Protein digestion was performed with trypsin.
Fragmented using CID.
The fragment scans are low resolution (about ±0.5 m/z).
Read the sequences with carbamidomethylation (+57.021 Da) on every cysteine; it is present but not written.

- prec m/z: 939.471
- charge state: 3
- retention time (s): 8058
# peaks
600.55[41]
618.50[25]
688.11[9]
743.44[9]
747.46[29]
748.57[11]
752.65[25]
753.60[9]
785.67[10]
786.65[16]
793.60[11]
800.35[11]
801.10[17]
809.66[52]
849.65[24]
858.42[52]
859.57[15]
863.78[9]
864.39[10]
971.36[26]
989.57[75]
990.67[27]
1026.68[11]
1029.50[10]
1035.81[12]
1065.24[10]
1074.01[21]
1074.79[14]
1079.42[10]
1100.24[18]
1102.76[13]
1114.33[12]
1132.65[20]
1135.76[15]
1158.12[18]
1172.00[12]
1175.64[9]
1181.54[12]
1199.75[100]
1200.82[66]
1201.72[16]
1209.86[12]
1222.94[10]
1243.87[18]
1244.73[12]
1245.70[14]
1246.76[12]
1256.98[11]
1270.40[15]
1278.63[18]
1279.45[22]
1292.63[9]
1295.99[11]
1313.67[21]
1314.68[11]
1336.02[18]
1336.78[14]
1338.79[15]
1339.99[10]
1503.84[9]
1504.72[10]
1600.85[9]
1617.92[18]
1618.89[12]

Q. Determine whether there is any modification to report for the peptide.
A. No modification to report.

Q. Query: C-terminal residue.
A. Lysine, symbol K.

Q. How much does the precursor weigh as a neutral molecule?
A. Taking the proton mass 1.00728 off the m/z and then multiplying by 3 gives 2815.391 Da.

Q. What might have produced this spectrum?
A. MELESAVRSELEENPILEEAESALK (0.99)

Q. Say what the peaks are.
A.
  600.55 y11(2+)
  618.50 y6
  688.11 b12(2+)
  747.46 y7
  748.57 y7 M+1
  752.65 b13(2+)
  786.65 y14(2+)
  809.66 b14(2+)
  971.36 b17(2+)
  989.57 y9
  990.67 y9 M+1
  1026.68 b18-18(2+)
  1035.81 b18(2+)
  1100.24 b19(2+)
  1102.76 y10
  1114.33 y20(2+)
  1132.65 b10
  1135.76 b20(2+)
  1199.75 y11
  1200.82 y11 M+1
  1243.87 b22(2+)
  1245.70 b11
  1246.76 b11 M+1
  1279.45 b23(2+)
  1336.02 b24(2+)
  1503.84 b13
  1504.72 b13 M+1
  1617.92 b14
  1618.89 b14 M+1

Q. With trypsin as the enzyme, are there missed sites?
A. 1 in total, after R8.

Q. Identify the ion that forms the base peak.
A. The peak at m/z 1199.75 comes from y11, that is, the last 11 residues (PILEEAESALK), charge 1+.